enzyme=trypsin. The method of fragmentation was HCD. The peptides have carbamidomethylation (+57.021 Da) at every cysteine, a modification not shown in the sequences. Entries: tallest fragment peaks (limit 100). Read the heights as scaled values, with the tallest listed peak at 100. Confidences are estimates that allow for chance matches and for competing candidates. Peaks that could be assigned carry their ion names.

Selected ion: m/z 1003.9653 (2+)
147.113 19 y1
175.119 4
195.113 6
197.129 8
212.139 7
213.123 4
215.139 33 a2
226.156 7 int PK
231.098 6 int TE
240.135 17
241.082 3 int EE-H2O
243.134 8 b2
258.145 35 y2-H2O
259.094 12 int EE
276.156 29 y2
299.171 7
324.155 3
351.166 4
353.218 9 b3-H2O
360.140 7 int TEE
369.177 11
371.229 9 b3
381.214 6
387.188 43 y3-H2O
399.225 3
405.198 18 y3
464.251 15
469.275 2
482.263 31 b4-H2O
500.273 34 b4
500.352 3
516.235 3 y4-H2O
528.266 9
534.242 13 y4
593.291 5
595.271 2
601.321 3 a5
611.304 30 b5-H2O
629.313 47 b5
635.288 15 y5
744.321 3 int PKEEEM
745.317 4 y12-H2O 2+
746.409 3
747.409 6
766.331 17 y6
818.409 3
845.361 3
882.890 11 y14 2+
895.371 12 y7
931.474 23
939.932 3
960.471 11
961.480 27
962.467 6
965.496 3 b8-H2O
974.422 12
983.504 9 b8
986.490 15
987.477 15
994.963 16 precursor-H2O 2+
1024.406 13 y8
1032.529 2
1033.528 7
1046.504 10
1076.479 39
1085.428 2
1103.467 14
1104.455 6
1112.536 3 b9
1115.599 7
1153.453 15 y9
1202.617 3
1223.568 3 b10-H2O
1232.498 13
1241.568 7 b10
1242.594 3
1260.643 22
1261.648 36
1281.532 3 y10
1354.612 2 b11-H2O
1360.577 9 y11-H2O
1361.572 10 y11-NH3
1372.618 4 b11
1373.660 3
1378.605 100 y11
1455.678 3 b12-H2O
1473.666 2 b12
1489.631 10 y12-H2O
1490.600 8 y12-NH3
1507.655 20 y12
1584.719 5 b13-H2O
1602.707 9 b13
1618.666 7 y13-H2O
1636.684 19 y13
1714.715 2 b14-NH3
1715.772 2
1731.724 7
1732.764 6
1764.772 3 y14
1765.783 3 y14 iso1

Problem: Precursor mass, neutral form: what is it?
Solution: By the relation M = (m/z − 1.00728) × 2, M is 2005.916 Da.

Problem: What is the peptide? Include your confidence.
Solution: EIKEEPKEEEMTEEEK 0.99

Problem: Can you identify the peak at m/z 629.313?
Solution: m/z 629.313, ion b5, the first 5 residues (EIKEE), charge 1+.

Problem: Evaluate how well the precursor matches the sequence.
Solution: Calculation gives m/z 1003.9592, hence an error of +6.1 ppm.

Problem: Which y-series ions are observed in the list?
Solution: y1, y2, y3, y4, y5, y6, y7, y8, y9, y10, y11, y12, y13 and y14.

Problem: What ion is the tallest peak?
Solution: m/z: 1378.605 | Ion: y11 | Description: the last 11 residues (PKEEEMTEEEK), charge 1+